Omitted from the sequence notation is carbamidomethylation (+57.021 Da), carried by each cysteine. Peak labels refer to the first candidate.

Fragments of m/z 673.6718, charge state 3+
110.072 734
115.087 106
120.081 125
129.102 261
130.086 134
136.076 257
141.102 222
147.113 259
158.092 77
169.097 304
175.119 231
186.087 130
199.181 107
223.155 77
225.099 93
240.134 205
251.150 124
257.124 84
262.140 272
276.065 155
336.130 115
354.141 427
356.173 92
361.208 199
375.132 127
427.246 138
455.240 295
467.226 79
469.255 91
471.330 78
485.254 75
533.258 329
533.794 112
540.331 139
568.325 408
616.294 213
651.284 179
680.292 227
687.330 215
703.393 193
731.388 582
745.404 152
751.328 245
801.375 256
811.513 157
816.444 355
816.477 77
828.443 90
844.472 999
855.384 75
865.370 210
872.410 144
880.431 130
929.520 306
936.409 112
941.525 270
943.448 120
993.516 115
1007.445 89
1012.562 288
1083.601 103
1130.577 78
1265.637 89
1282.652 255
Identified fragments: y1 147.11, y2 262.14, y3 361.21, y5 533.26, y6 680.29, y7 751.33, y8 865.37, y9 936.41, y10 1007.45, b4 455.24, b5 568.33, b6 731.39, b7 844.47, b8 941.53, b9 1012.56, b10 1083.60, y1-18 129.10, y1-17 130.09, y6-64 616.29, y7-64 687.33, y8-64 801.38, y9-64 872.41, y10-64 943.45, a4 427.25, a5 540.33, a6 703.39, a7 816.48, int. PA-28 141.10, int. AN-28 158.09, int. PA 169.10, int. AN 186.09, int. HI-28 223.16, int. PAA 240.13, int. HI 251.15, int. AAN 257.12, int. FAH 356.17, int. FAHI 469.26, int. AHIY 485.25, immonium H 110.07, immonium F 120.08, immonium Y 136.08
Ranked matches: {"VFAHIYLPAAANAM[+15.9949]GDVDK": "almost certain, 99%"}
Modified residues: oxidation on M14
Chemical formula: C91H139N23O27S
Theoretical neutral mass: 2017.9931 Da
Explained intensity: 72%
Bond coverage: 14 of 18
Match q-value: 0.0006
Residues the ladder does not order: V1-H4, G15-D16

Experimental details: The study covers Spodoptera frugiperda and Trichoplusia ni. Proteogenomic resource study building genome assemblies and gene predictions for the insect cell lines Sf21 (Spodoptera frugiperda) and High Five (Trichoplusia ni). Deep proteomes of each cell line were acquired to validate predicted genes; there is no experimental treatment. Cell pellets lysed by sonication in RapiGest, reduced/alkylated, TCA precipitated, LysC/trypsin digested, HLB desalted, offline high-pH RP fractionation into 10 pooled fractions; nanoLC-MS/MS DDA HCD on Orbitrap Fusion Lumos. Sample details: strain: Sf21; material: cells; extract: tryptic peptides, high pH reversed-phase prefractionated; method: MaxQuant Andromeda peak list, HCD FTMS. Digested with trypsin. The software merged each recognised isotope cluster into one peak at charge 1.